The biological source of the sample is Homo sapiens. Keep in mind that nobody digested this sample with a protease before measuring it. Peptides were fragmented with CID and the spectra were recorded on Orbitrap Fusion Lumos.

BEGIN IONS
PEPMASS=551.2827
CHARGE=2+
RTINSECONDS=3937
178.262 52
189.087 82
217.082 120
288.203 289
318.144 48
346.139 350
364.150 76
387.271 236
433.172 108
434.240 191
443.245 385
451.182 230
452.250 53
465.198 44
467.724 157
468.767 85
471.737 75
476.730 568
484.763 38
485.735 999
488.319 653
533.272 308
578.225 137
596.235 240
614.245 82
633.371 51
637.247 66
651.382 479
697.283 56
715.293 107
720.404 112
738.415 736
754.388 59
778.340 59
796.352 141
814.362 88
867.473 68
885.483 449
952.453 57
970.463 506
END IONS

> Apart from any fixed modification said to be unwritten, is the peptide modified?
Modifications to report: none.

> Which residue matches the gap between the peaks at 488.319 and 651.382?
With a residue mass of 163.063, tyrosine (Y) matches the gap of 163.063.

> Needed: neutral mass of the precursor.
Taking the proton mass 1.00728 off the m/z and then multiplying by 2 gives 1100.551 Da.

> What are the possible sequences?
DTFSYTVRI, 99%

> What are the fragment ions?
485.735 b8^2; 738.415 y6; 488.319 y4; 476.730 b8-18^2; 970.463 b8; 651.382 y5; 885.483 y7; 443.245 y7^2; 346.139 b3-18; 288.203 y2; 596.235 b5-18; 387.271 y3; 451.182 b4; 434.240 y7-18^2; 796.352 b7-18; 217.082 b2; 720.404 y6-18; 433.172 b4-18; 715.293 b6; 814.362 b7; 189.087 a2; 614.245 b5; 364.150 b3; 867.473 y7-18; 952.453 b8-18; 697.283 b6-18; 633.371 y5-18; 484.763 y8-18^2

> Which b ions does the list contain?
b2, b3, b4, b5, b6, b7 and b8.

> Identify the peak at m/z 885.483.
m/z 885.483: y7, the last 7 residues (FSYTVRI), charge 1+.